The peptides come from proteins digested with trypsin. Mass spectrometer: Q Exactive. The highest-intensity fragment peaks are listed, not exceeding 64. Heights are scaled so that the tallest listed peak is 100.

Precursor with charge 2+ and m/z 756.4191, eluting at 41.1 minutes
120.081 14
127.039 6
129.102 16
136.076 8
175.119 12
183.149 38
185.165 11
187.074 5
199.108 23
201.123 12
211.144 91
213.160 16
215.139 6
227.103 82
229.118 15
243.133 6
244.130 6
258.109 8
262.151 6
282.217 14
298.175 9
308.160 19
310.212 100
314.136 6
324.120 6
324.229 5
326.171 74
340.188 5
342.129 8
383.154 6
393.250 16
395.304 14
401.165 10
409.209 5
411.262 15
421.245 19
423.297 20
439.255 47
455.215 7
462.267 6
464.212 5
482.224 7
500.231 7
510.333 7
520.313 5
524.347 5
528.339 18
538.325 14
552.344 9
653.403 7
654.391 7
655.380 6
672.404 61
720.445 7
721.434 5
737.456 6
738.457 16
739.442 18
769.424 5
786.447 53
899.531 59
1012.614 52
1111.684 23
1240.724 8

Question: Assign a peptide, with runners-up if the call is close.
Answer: SSPEVILNPLTVSR
ID confidence: fairly high
Competing matches: none

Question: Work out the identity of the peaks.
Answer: 326.171 (int(PEV)) | 672.404 (y6) | 899.531 (y8) | 786.447 (y7) | 1012.614 (y9) | 439.255 (int(PEVI)) | 1111.684 (y10) | 308.160 (int(PEV-H2O)) | 411.262 (int(PLTV)) | 175.119 (y1) | 401.165 (b4) | 1240.724 (y11) | 654.391 (y6-H2O) | 500.231 (b5) | 482.224 (b5-H2O) | 462.267 (y4) | 383.154 (b4-H2O) | 262.151 (y2) | 244.130 (a3) | 314.136 (int(SPE)) | 655.380 (y6-NH3) | 769.424 (y7-NH3)